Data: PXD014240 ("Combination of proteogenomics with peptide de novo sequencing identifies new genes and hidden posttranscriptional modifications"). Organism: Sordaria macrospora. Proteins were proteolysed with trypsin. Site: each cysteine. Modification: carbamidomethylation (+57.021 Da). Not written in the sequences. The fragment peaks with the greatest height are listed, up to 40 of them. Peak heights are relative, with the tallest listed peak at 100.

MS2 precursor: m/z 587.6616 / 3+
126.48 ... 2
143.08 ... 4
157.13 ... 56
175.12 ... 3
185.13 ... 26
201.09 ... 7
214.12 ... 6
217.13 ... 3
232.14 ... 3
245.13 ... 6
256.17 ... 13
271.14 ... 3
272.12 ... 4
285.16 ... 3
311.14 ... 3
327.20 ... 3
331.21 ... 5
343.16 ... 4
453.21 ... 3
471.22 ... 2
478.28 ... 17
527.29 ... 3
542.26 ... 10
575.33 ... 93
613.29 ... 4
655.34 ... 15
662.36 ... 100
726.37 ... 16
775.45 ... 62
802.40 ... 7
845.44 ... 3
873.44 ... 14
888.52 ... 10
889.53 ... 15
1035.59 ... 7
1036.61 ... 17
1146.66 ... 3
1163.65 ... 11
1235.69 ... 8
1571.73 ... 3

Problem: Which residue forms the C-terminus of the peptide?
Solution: R, that is, arginine.

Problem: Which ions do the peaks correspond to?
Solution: 175.12: y1; 232.14: y2; 331.21: y3; 478.28: y4; 575.33: y5; 662.36: y6; 775.45: y7; 888.52: y8; 1035.59: y9; 1163.65: y11; 185.13: b2; 256.17: b3; 327.20: b4; 527.29: b6; 655.34: b8; 726.37: b9; 873.44: b10; 157.13: a2; 143.08: int AA; 201.09: int AE; 214.12: int AAA; 217.13: int PF-CO; 245.13: int PF; 272.12: int AAE; 343.16: int AAAE

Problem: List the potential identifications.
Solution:
1. AIAAAEAGAFLISPFVGR | 99%

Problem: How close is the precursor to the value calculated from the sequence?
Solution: Compared with the calculated m/z (587.6613), the error amounts to +0.5 ppm.

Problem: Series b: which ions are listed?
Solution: b2, b3, b4, b6, b8, b9 and b10.